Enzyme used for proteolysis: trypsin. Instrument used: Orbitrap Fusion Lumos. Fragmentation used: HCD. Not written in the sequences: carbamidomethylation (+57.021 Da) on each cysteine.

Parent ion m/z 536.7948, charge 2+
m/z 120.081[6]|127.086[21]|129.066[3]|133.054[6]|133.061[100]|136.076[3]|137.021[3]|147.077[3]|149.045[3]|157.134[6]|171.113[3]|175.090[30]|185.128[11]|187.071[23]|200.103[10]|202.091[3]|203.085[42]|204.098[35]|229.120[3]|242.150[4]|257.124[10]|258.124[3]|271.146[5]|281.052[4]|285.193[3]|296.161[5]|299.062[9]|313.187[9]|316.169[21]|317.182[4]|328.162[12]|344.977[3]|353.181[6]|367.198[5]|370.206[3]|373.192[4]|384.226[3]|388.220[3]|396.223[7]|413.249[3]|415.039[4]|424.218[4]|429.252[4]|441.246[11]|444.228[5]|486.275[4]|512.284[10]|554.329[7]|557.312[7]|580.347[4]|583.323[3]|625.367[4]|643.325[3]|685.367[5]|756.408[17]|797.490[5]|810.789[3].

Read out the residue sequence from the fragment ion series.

The neutral mass calculated from the precursor m/z 536.7948 and charge 2+ is 1071.575 Da.

Start at 19.018 (water plus a proton) and follow the y series from the C-terminus:
y1 133.061: +114.043 = N
y2 204.098: +71.037 = A
y3 317.182: +113.084 = L/I
y4 388.220: +71.038 = A
Final y -> MH+: 684.36 = residues not identified by this step

The b-ion series, read from the N-terminus, with a start of 1.007 (one proton):
b2 203.085: +202.078 = tentatively A + M, or D + S, or T + T, order unknown
b3 316.169: +113.084 = L/I
b4 429.252: +113.083 = L/I
b5 486.275: +57.023 = G
b6 557.312: +71.037 = A
b7 685.367: +128.055 = Q
b8 756.408: +71.041 = A
Mass difference, last b ion to MH+ minus H2O: 298.16 = residues not identified by this step

Putting the steps together: {202.078}LLGAQALAN. This is not a full sequence. Any L could be I.

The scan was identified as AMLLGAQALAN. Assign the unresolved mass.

- AM: calculated 202.078, observed 202.078
The peptide's calculated mass is 1071.575 Da.

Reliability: confident
Fragment assignments: int(GA) = 129.066 | y1 = 133.061 | int(AL-CO) = 157.134 | int(LG) = 171.113 | a2 = 175.090 | int(AL) = 185.128 | y2-NH3 = 187.071 | int(AQ) = 200.103 | b2 = 203.085 | y2 = 204.098 | int(LGA) = 242.150 | int(GAQ) = 257.124 | int(QAL) = 313.187 | b3 = 316.169 | y3 = 317.182 | int(GAQA) = 328.162 | y4-H2O = 370.206 | int(AQAL) = 384.226 | y4 = 388.220 | b4 = 429.252 | b5 = 486.275 | b6 = 557.312 | b7 = 685.367 | b8 = 756.408